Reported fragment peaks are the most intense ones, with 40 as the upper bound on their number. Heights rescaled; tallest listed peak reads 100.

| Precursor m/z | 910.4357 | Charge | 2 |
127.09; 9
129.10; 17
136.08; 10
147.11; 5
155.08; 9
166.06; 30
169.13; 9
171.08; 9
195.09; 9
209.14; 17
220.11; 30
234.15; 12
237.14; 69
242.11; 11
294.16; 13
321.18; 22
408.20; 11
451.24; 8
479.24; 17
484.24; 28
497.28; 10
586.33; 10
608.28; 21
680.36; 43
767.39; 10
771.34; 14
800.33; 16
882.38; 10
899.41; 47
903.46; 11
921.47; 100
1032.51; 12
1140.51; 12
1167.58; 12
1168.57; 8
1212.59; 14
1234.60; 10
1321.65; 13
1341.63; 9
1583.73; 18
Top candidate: VHGNAEYQPGSPVYSSK
Certainty: secure
Chemical formula: C80H118N22O27 | Calculated monoisotopic mass: 1818.8537 Da | Precursor mass error: +1.7 ppm | Intensity explained: 79% | Observed mass: 1818.857 Da
Fragment ions:
127.09; 9 int. PG-CO
129.10; 17 y1-H2O
136.08; 10 Y immonium
147.11; 5 y1
155.08; 9 int. PG
166.06; 30 unassigned
169.13; 9 unassigned
171.08; 9 unassigned
195.09; 9 int. HG
209.14; 17 a2
220.11; 30 unassigned
234.15; 12 y2
237.14; 69 b2
242.11; 11 int. PGS
294.16; 13 b3
321.18; 22 y3
408.20; 11 b4
451.24; 8 a5
479.24; 17 b5
484.24; 28 y4
497.28; 10 unassigned
586.33; 10 unassigned
608.28; 21 b6
680.36; 43 y6
767.39; 10 y7
771.34; 14 b7
800.33; 16 unassigned
882.38; 10 b8-NH3
899.41; 47 b8
903.46; 11 y9-H2O
921.47; 100 y9
1032.51; 12 y10-NH3
1140.51; 12 b11
1167.58; 12 unassigned
1168.57; 8 unassigned
1212.59; 14 y11
1234.60; 10 unassigned
1321.65; 13 unassigned
1341.63; 9 y12
1583.73; 18 y15

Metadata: Derived from Homo sapiens. The sample: material: colon mucosa biopsy; clinical group: rheumatoid arthritis, gastrointestinal healthy; method: label-free LC-MS/MS, Q Exactive Plus, positive DDA. Ion dissociation was performed by HCD.